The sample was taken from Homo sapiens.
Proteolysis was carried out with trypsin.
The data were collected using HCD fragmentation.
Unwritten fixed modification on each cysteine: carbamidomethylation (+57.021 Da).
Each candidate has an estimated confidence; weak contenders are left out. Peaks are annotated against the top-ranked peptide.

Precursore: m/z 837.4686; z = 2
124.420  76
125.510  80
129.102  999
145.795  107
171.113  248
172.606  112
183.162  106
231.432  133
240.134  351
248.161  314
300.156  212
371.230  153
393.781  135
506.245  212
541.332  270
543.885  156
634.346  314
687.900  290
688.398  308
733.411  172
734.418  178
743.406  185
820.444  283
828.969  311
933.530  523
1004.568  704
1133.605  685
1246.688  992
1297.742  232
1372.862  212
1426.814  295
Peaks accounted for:
| m/z | ion |
|---|---|
| 248.161 | y2 +TK |
| 506.245 | y4 +EE |
| 634.346 | y5 +K |
| 733.411 | y6 +V |
| 820.444 | y7 +S |
| 933.530 | y8 +L |
| 1004.568 | y9 +A |
| 1133.605 | y10 +E |
| 1246.688 | y11 +L |
| 687.900 | y12^2 +K |
| 171.113 | b2 +VA |
| 300.156 | b3 +E |
| 541.332 | b5 +KL |
| 1297.742 | b12 |
| 129.102 | y1-H2O |
| 743.406 | y13-H2O^2 |
| 828.969 | p-NH3^2 |
| 371.230 | int EKL |
| 688.398 | y12^2 iso1 |
Sequence: VAEKLEALSVKEETK [99%]
Mods: none | Formula: C73H128N18O26 | Error: -1.2 ppm | Measured neutral mass: 1672.923 Da | Residues the ladder does not order: V1-A2, T14-K15